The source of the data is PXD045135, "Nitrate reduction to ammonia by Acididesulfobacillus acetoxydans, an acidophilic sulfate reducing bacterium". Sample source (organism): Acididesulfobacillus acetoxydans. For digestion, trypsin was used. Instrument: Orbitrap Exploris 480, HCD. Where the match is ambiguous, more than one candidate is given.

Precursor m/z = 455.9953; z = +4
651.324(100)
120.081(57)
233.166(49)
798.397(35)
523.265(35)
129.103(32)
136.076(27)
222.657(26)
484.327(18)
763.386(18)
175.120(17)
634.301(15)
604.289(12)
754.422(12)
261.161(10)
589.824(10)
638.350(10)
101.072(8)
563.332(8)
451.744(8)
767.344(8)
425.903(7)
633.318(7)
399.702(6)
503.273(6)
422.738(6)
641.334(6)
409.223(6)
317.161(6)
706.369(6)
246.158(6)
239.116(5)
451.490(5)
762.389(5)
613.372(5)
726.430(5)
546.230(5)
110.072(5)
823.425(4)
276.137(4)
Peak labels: 175.120 is y1 +R | 222.657 is y3 2+ +LR | 422.738 is y7 2+ | 503.273 is y12 3+ | 451.490 is prec-H2O 4+ | 451.744 is prec-NH3 4+ | 136.076 is imm Y
Best hit: EAIDKEYKVEGDLRR
Posterior probability: 0.90
Precursor mass error: +5.1 ppm | Cleavages seen: 4 of 14 | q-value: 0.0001 | Taxon: Acididesulfobacillus acetoxydans | Measured neutral mass: 1819.952 Da